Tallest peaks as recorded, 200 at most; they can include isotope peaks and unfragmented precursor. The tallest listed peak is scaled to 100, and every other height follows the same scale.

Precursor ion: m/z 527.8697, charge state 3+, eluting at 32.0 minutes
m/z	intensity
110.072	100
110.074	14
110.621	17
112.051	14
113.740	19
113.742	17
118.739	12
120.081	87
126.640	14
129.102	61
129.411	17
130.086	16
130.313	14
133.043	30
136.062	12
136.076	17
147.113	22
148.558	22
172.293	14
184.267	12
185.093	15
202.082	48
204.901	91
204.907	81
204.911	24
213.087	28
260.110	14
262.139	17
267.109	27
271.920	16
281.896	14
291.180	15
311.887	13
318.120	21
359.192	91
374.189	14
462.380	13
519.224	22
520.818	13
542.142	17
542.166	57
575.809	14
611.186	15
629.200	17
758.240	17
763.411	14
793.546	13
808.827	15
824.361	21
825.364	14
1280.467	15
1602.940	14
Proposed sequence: HEC(cam)DSETGFC(cam)PDK (0.99)
Modified residues: carbamidomethylation on C3 and carbamidomethylation on C10
Theoretical neutral mass: 1580.5872 Da
Precursor error: +0.1 ppm
Share of listed intensity explained: 46%
Measured neutral mass: 1580.587 Da
Order not shown by the fragments: H1-E2, C3-D4, T7-F9
Peaks accounted for: 147.11 is y1 +K | 262.14 is y2 +D | 359.19 is y3 +P | 519.22 is y4 +C(cam) | 824.36 is y7 +TGF | 267.11 is b2 +HE | 542.17 is b4 +C(cam)D | 629.20 is b5 +S | 758.24 is b6 +E | 129.10 is y1-H2O | 130.09 is y1-NH3 | 611.19 is b5-H2O | 110.07 is immonium H | 120.08 is immonium F | 133.04 is immonium C(cam) | 825.36 is y7 isotope

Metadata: Protease: trypsin. Data acquired on Q Exactive.